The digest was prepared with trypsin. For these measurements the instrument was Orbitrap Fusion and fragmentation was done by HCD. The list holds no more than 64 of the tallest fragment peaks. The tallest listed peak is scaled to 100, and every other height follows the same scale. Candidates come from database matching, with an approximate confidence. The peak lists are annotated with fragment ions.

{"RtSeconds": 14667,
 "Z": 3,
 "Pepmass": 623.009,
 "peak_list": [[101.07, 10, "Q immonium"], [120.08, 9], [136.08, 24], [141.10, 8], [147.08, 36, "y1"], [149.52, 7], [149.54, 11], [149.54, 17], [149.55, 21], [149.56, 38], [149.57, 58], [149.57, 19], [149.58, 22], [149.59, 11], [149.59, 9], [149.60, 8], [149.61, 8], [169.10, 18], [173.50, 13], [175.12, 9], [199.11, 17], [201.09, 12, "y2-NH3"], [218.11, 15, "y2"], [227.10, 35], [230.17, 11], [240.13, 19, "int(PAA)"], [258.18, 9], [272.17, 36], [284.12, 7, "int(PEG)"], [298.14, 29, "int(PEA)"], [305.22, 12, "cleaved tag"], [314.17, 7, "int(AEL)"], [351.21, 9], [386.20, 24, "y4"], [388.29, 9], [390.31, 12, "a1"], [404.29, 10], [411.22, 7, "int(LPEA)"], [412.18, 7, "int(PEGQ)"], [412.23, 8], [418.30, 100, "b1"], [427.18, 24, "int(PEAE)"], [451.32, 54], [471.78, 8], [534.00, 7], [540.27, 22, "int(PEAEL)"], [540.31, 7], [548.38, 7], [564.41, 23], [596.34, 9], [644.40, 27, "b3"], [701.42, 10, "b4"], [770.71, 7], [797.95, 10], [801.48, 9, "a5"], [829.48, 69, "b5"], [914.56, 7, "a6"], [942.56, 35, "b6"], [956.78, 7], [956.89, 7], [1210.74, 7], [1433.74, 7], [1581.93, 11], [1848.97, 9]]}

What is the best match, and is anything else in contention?
[+304.2071]-LPEGQLPEAELPAAQ
Estimated confidence: confident, 99%